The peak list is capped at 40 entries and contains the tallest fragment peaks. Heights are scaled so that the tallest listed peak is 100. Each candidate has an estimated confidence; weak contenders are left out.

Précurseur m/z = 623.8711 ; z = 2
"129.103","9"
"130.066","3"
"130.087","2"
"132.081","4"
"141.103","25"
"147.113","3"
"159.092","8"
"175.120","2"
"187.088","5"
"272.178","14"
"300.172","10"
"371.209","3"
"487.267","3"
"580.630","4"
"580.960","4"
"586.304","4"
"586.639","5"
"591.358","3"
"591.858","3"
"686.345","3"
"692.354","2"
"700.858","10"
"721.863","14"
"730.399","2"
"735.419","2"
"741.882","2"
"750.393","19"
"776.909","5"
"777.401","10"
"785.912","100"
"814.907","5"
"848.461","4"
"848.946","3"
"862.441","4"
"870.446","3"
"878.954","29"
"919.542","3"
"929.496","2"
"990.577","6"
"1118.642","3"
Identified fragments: y1 at 175.120; y6 at 735.419; y8 at 919.542; y9 at 990.577; y10 at 1118.642
Candidate sequences:
1. KQAALYNALVR 90%
Mods: none | Elemental formula: C56H95N17O15 | Mass error: +6.6 ppm | Intensity explained: 5% | Cleavages seen: 5 of 10 | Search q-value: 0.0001 | From protein: Helicase SWF/SNF-related protein (DEACI_1878, A0A8S0Y2V0) | Protein positions: 662-672 | Neutral mass: 1245.728 Da
Likely also present: LWAVGREEAQSRPGWK/3 at m/z 624.00, with y1 at 147.113; b2 at 300.172; b3 at 371.209; y4 at 487.267; y6 at 730.399; y8 at 929.496

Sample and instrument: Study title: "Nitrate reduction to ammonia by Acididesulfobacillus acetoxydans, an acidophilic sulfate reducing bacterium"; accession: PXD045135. The sample originates from Acididesulfobacillus acetoxydans. Sample conditions: strain: DSM 29876; material: cells; medium: anoxic basal medium with glycerol and yeast extract; time: mid-exponential phase; treatment: nitrate as electron acceptor (20 mM nitrate). The proteins had been digested by trypsin. Which instrument and fragmentation? Orbitrap Exploris 480 and HCD.